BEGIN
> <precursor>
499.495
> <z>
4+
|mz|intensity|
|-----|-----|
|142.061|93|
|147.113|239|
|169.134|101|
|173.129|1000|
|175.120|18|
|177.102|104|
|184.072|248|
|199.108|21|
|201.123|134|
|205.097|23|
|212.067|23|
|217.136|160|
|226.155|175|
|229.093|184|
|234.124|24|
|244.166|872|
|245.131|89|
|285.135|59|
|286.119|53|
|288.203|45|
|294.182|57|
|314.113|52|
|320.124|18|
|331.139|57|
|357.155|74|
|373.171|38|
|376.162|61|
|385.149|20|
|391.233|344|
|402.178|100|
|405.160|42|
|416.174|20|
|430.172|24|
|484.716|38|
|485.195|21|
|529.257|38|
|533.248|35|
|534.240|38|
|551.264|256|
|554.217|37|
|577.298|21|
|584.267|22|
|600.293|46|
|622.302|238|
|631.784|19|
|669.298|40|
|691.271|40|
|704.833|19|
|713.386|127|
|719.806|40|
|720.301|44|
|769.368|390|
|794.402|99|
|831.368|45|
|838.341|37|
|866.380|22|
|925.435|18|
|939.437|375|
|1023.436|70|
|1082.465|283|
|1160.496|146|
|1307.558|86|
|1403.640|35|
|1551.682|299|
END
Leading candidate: SIIMFHAC(+57.02)AHNPTGVDPK (confidence 90%)
PTMs: carbamidomethylation on C8
Chemical formula: C87H135N25O25S2
Intensity explained: 40%
Backbone bonds with an ion: 6 of 17
Protein: Aspartate aminotransferase (NEMVEDRAFT_v1g86861, A7RMR5)
Position in protein: 180-197
Observed mass: 1993.951 Da
Peak annotations: a2 173.13, y2 244.17, b14^2 769.37, y1 147.11, y2-H2O 226.16, b2 201.12, y7 713.39, internal TGVD 373.17, internal IMFH 529.26, y13 1403.64, internal MFH 416.17

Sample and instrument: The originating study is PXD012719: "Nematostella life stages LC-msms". In terms of species, the sample is from Nematostella vectensis. Proteins were cut into peptides with trypsin. The experiment used Q Exactive as its mass spectrometer. The software merged each recognised isotope cluster into one peak at charge 1.